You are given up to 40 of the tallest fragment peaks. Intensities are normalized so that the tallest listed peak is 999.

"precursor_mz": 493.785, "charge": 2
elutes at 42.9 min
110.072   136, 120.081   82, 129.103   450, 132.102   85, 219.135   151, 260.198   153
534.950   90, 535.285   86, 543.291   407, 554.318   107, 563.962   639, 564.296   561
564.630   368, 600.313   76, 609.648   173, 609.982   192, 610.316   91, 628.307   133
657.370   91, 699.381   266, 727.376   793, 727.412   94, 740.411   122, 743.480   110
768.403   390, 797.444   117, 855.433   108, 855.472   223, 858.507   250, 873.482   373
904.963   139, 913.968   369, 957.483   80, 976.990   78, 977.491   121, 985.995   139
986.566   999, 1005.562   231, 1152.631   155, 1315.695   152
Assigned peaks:
132.102	y1
260.198	y2
743.480	y6
858.507	y7
628.307	b6
727.376	b7
855.472	b8
600.313	a6
699.381	a7
986.566	precursor
ID: GADDRLVKI
How sure: 0.99
PTMs: none
Calculated mass: 985.5556 Da
From protein: Coatomer subunit beta' (COPB2, P35606)
Protein positions: 205-213
Organism: Homo sapiens
Neutral mass: 985.555 Da
Residues whose order the peaks leave open: G1-A2, D4-L6

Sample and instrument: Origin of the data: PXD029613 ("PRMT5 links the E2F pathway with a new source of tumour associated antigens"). Sampled organism(s): Homo sapiens. Enzyme field: none; sample not digested. The instrument used was Orbitrap Fusion Lumos.